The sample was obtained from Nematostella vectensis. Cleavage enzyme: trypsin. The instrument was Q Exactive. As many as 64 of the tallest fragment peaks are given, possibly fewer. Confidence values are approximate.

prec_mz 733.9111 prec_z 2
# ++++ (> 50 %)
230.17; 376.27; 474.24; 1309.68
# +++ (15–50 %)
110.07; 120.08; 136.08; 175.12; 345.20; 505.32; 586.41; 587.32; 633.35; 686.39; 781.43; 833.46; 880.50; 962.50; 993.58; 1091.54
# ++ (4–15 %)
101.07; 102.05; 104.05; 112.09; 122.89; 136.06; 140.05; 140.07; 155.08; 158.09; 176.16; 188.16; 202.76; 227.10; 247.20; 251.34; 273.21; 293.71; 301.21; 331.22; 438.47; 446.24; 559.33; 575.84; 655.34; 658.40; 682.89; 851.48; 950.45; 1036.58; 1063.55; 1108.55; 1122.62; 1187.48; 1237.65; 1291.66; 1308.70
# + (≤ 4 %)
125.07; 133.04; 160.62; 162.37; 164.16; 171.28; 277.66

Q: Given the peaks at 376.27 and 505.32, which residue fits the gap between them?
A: The gap comes to 129.05. The residue that fits is glutamate (E), residue mass 129.04.

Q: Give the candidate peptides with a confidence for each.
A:
1. (tmt)-DELVFEEK(tmt) (very high)

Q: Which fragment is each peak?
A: 376.27 y1 | 505.32 y2 | 781.43 y4 | 880.50 y5 | 993.58 y6 | 1122.62 y7 | 345.20 b1 | 474.24 b2 | 587.32 b3 | 686.39 b4 | 833.46 b5 | 962.50 b6 | 1091.54 b7 | 446.24 a2 | 559.33 a3 | 658.40 a4 | 1063.55 a7 | 102.05 immonium E | 120.08 immonium F | 230.17 tag ion

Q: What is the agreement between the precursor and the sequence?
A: The calculated m/z comes out at 733.9108, for an error of +0.4 ppm.

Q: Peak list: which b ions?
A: b1, b2, b3, b4, b5, b6 and b7.

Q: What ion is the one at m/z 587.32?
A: The signal at m/z 587.32 is annotated b3: the first 3 residues (DEL), charge 1+.

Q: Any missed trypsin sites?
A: Zero.